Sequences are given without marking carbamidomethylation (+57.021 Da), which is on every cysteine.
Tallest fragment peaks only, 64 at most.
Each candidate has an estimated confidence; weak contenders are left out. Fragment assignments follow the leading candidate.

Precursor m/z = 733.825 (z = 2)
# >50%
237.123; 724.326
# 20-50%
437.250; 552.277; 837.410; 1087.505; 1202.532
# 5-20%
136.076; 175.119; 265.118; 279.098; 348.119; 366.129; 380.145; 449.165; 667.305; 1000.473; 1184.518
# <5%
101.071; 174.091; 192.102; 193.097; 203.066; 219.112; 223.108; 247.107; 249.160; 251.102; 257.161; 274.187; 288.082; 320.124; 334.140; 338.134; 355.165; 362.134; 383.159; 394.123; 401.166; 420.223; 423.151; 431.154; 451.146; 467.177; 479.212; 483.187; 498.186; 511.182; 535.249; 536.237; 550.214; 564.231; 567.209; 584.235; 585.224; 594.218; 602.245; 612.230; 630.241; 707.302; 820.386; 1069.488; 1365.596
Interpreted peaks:
175.119: y1
274.187: y2
437.250: y3
552.277: y4
667.305: y5
724.326: y6
837.410: y7
1000.473: y8
1087.505: y9
1202.532: y10
1365.596: y11
265.118: b2
380.145: b3
467.177: b4
630.241: b5
257.161: y2-NH3
420.223: y3-NH3
535.249: y4-NH3
707.302: y6-NH3
820.386: y7-NH3
1069.488: y9-H2O
1184.518: y10-H2O
247.107: b2-H2O
362.134: b3-H2O
449.165: b4-H2O
612.230: b5-H2O
237.123: a2
602.245: a5
203.066: internal DS
223.108: internal SY-CO
251.102: internal SY
279.098: internal YD
288.082: internal GDD
348.119: internal YDS-H2O
366.129: internal YDS
394.123: internal DDY
401.166: internal LGDD
451.146: internal GDDY
479.212: internal DSYL
136.076: imm. Y
Proposed peptide: TYDSYLGDDYVR
How sure: confident, 99%
Modified residues: none
Cleavages seen: 11 of 11
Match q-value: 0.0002
Precursor neutral mass: 1465.635 Da

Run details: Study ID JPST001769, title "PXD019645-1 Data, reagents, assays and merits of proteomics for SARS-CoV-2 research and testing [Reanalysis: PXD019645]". The data also served to build spectral libraries for DIA and PRM assays of SARS-CoV-2 proteins. Digest: trypsin. The mass spectrometer used for acquisition was Orbitrap Fusion Lumos.